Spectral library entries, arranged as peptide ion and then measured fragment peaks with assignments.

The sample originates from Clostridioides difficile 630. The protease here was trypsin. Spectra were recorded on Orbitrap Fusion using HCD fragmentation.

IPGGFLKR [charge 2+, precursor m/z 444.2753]
147.112 3
149.045 2
155.081 9 internal PG
167.055 2
173.433 7
173.451 3
175.119 20 y1
181.133 1
183.149 5 a2
185.165 9
187.144 2
195.113 1
201.123 1
211.144 2 b2
211.181 2
212.103 5 internal PGG
213.161 1
225.043 1
226.155 5
231.061 2
242.187 1 internal LK
244.165 18
262.118 3 internal GGF
286.187 3 y2-NH3
300.083 3
303.213 4 y2
310.697 4 y5 2+
318.094 3
331.176 5
339.208 9 y6 2+
341.018 2
347.207 1
359.028 16
359.171 5 internal PGGF
378.732 2
379.226 1 y7-NH3 2+
387.675 1
387.735 73 y7 2+
399.275 1 y3-NH3
413.167 2
416.297 8 y3
472.256 3 b5
563.366 4 y4
600.350 2 internal PGGFLK
603.363 1 y5-NH3
618.363 1
620.388 21 y5
660.383 6 y6-NH3
674.338 4
677.410 100 y6
687.394 2
757.435 2 y7-NH3
774.463 37 y7
787.423 2
ID confidence: near certain

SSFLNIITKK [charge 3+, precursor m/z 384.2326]
147.076 35 a2
147.112 21 y1
155.117 6
162.090 7
173.423 9
173.438 100
175.071 12 b2
176.101 6
183.113 10
194.586 6
199.179 11
200.140 39
207.113 53
211.107 6
212.138 12
215.138 9
227.175 7
228.134 45
230.150 46
233.164 41
235.107 16
251.008 10
261.159 12
275.209 27 y2
296.196 9
299.207 6
304.128 36 b3-H2O
317.216 9
322.137 7 b3
341.218 18 internal LNI
358.245 7 y3-H2O
375.202 11 internal FLN
376.254 48 y3
465.068 6
471.331 8 y4-H2O
489.341 36 y4
557.276 6
602.428 12 y5
716.465 27 y6
829.564 8 y7
978.584 6
ID confidence: near certain

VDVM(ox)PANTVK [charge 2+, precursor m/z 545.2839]
147.113 6 y1
155.118 2
166.054 1
166.086 26
169.097 6 internal PA
173.430 2
173.449 1
187.108 14 a2
215.103 26 b2
230.085 5
246.181 2 y2
247.111 6 internal VM(ox)
268.166 4
275.106 2
283.140 9 internal PAN
286.176 3 a3
296.160 2 b3-H2O
297.157 1
298.139 2
314.171 22 b3
315.178 5
325.661 2
326.133 2
340.157 1
347.229 4 y3
351.203 3
356.703 5 y7-CH4SO 2+
362.137 8 internal DVM(ox)
366.177 10
367.173 2
384.188 11 internal PANT
388.702 4 y7 2+
390.134 4
397.208 2 b4-CH4SO
406.238 3 y8-CH4SO 2+
411.233 1
437.252 1
438.237 2 y8 2+
439.229 2
444.246 2 y4-NH3
455.262 4
461.206 4 b4
461.273 7 y4
463.751 1
465.246 10
466.241 3
483.257 7 internal PANTV
513.287 4 p-CH4SO 2+
531.220 1
532.310 5 y5
548.284 1
566.298 2
611.353 5 y6-H2O
629.362 100 y6
695.382 1
712.400 14 y7-CH4SO
758.383 2 y7-H2O
776.398 15 y7
780.391 3 b8-CH4SO
811.469 6 y8-CH4SO
875.466 4 y8
879.456 1 b9-CH4SO
926.494 7 y9-CH4SO
990.494 5 y9
ID confidence: near certain

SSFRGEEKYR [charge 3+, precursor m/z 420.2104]
147.076 30 a2
147.112 16
149.013 4
149.023 46
158.092 11 y1-NH3
173.430 34
173.450 23
175.071 14 b2
175.119 51 y1
205.536 5
207.112 13
225.129 6 y3-NH3 2+
240.134 11
275.144 6
287.150 15
289.158 13 y4-H2O 2+
301.627 8
309.132 9
309.627 7
323.131 20
328.613 6
332.137 29
337.128 6
338.182 53 y2
340.652 8
345.641 8
346.136 21
354.644 18
413.152 6
415.193 20
436.209 6
449.257 8
455.721 6
460.732 12 y7-NH3 2+
462.244 11
466.278 29 y3
469.243 7 y7 2+
490.240 6 internal FRGE
500.279 8
507.263 7
525.266 7
528.284 7
534.269 20 y8-NH3 2+
542.781 68 y8 2+
577.288 22 y9-H2O 2+
577.792 24 y9-H2O 2+ isotope
586.297 100 y9 2+
595.318 17 y4
599.273 6
636.313 18 a6
664.310 17 b6
666.815 7
684.413 9
765.354 14
781.383 23 y6
ID confidence: near certain